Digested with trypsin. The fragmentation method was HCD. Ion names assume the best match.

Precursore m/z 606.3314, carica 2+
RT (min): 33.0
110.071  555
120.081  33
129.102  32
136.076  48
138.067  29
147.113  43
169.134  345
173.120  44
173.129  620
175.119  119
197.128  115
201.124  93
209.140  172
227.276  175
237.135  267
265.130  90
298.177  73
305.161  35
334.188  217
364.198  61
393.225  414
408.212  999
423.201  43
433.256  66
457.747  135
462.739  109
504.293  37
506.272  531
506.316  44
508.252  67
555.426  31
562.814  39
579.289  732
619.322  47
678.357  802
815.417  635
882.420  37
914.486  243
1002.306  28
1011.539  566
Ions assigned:
* 175.119 = y1 +R
* 393.225 = y3 +AF
* 508.252 = y4 +D
* 579.289 = y5 +A
* 678.357 = y6 +V
* 815.417 = y7 +H
* 408.212 = y7^2
* 914.486 = y8 +V
* 457.747 = y8^2
* 1011.539 = y9 +P
* 506.272 = y9^2
* 562.814 = y10^2 +L
* 201.124 = b2 +SL
* 298.177 = b3 +P
* 305.161 = y2-NH3
* 173.129 = a2
* 169.134 = int PV-CO
* 197.128 = int PV
* 209.140 = int VH-CO
* 237.135 = int VH
* 334.188 = int PVH
* 423.201 = int HVAD
* 433.256 = int PVHV
* 504.293 = int PVHVA
* 619.322 = int PVHVAD
* 110.071 = immonium H
* 120.081 = immonium F
What it could be: {"SLPVHVADAFR": "99%"}
Modified residues: none
Chemical formula: C55H86N16O15
Explained intensity: 91%
Bond coverage: 9 of 10
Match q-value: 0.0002
Measured neutral mass: 1210.648 Da
Residues whose order the peaks leave open: A9-F10